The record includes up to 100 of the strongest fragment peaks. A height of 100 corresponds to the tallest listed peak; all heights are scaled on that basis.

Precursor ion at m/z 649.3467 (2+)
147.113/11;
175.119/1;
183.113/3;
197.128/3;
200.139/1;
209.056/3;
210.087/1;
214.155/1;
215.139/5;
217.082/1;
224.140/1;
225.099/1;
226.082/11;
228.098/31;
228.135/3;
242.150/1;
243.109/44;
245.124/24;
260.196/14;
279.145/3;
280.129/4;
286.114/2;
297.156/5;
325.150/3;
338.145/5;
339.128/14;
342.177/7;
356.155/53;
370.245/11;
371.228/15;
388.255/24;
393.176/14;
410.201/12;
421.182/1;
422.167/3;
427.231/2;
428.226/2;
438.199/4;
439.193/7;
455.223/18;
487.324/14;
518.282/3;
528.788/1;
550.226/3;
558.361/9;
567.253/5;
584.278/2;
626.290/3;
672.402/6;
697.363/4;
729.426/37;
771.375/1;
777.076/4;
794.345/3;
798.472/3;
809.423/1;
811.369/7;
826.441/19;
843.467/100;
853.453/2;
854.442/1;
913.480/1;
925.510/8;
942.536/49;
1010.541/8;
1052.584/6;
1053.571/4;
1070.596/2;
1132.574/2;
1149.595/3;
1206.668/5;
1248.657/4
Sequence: [+42.0106]-ANQVNGNAVQLK
Match probability: 99%
Could also be: none found
Modified residues: acetylation on the N-terminus; Calculated mass: 1296.6786 Da; Mass error: +0.2 ppm; Intensity explained: 76%; Protein: Heterogeneous nuclear ribonucleoprotein Q (Hnrnpr, Q8VHM5); Position in protein: 2-13; Protein's organism: Mus musculus; Residues whose order the peaks leave open: A1-N2
Matched peaks: y1 = 147.113, int QV-CO = 200.139, b2-H2O = 210.087, int QL-CO = 214.155, b2 = 228.098, int QV = 228.135, int QL = 242.150, int NQ = 243.109, y2 = 260.196, int NGN = 286.114, b3-H2O = 338.145, b3-NH3 = 339.128, int NQV = 342.177, b3 = 356.155, y3-H2O = 370.245, y3-NH3 = 371.228, y3 = 388.255, a4 = 427.231, b4-NH3 = 438.199, b4 = 455.223, y4 = 487.324, y5 = 558.361, b6 = 626.290, y6 = 672.402, y7 = 729.426, b8-NH3 = 794.345, b8 = 811.369, y8-NH3 = 826.441, y8 = 843.467, y9-NH3 = 925.510, y9 = 942.536, y10-NH3 = 1053.571, y10 = 1070.596

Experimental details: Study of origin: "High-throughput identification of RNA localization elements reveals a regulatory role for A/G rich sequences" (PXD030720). Source organism: Mus musculus. The digesting enzyme was trypsin. Instrument for these spectra: Q Exactive HF. Peaks come from MaxQuant's processed lists, in which most multiply charged fragments are given as 1+.